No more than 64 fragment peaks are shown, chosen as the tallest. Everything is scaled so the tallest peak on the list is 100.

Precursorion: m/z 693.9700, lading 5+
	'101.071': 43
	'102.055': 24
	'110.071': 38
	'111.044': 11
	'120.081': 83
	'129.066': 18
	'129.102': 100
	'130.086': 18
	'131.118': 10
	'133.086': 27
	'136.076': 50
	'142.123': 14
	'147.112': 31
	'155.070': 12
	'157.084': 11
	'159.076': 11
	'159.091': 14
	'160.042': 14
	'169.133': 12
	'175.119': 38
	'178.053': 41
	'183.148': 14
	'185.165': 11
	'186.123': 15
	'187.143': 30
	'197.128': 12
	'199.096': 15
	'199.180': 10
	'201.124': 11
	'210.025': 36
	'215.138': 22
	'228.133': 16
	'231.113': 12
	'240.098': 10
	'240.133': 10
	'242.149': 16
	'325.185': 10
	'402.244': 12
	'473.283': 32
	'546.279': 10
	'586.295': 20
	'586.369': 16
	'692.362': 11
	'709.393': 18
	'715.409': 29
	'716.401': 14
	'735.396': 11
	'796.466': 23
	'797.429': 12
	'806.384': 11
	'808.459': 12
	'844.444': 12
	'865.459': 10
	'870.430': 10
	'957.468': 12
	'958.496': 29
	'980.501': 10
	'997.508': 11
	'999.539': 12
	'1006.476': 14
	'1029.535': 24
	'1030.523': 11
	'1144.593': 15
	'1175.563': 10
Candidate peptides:
1. ITQEGQRYQALKAHAEEKLQLANEEIAQVR as its M+1 isotope (70%)
2. ITQEGQRYQALKAHAEEKLQ[+0.9840]LANEEIAQVR (15%)
Precursor neutral mass: 3464.814 Da (M+1 peak)
Ions assigned for the first candidate:
ion	m/z
y1 +R	175.119
y3 +QV	402.244
y4 +A	473.283
y5 +I	586.369
y6 +E	715.409
y7 +E	844.444
y8 +N	958.496
y9 +A	1029.535
b2 +IT	215.138
b10	1175.563
y17-H2O^2	980.501
b2-H2O	197.128
b3-H2O	325.185
b13-H2O^2	735.396
a2	187.143
Q immonium	101.071
E immonium	102.055
H immonium	110.071
Y immonium	136.076

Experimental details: The sample was taken from Homo sapiens. Experimental condition: material: peripheral blood mononuclear cells; treatment: inflammatory stimulation; extract: cytoplasmic protein fraction; method: Q Exactive, shotgun LC-MS/MS. Digested with trypsin. The spectra were recorded with HCD fragmentation.